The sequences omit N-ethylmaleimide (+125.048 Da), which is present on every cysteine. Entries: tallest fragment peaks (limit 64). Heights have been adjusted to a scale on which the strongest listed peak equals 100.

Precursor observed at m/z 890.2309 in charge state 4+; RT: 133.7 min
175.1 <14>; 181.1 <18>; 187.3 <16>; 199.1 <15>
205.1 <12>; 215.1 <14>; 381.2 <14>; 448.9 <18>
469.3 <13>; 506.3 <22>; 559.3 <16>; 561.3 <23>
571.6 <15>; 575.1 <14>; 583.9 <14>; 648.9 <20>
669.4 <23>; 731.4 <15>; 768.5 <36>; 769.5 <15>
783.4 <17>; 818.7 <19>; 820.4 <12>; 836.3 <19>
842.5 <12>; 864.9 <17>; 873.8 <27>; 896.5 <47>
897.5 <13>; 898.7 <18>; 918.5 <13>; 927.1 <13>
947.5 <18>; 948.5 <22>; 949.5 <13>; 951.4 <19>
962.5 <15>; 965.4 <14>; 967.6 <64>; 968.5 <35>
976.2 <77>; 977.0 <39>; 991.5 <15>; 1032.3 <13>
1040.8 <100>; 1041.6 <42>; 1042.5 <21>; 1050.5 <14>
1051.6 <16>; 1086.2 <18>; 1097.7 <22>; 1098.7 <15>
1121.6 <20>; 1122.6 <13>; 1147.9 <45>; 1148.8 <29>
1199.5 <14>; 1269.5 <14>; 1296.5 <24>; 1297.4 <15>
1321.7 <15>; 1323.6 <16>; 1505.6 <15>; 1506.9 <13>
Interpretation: LAHALYVQAPTVTIEGFLQALSLAVDKQFEER
Confidence: firm, 99%
Modified residues: none
Chemical formula: C163H257N41O48
Calculated monoisotopic mass: 3556.8930 Da
Precursor mass error: +0.4 ppm
Cleavages seen: 14 of 31
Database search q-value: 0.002
Protein match: Pachytene checkpoint protein 2 homolog (TRIP13, Q15645)
Protein positions: 394-425
Species: Homo sapiens
Specificity: one end was not made by the enzyme
Order taken from the database: L1-L5, P10-V12, T13-I14, F17-L21, S22-L23, D26-E31
Fragment annotation: {"y1": 175.1, "b8²⁺": 448.9, "b5": 506.3, "y9²⁺": 561.3, "b6": 669.4, "b7": 768.5, "b7 13C": 769.5, "b8": 896.5, "b8 13C": 897.5, "y16²⁺": 947.5, "y7": 951.4, "b9": 967.6, "b9 13C": 968.5, "y17²⁺": 976.2, "y18²⁺": 1040.8, "y8": 1050.5, "y9": 1121.6, "y9 13C": 1122.6, "y20²⁺": 1147.9, "y23²⁺": 1296.5, "y11": 1321.7}

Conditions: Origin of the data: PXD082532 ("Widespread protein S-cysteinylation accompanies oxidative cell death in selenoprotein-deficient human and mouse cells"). Organisms in this study: Homo sapiens and Mus musculus. Digestion: trypsin. Fragment spectra were generated by HCD and measured on Orbitrap Fusion Lumos. Expect fragment mass errors of up to 0.5 m/z.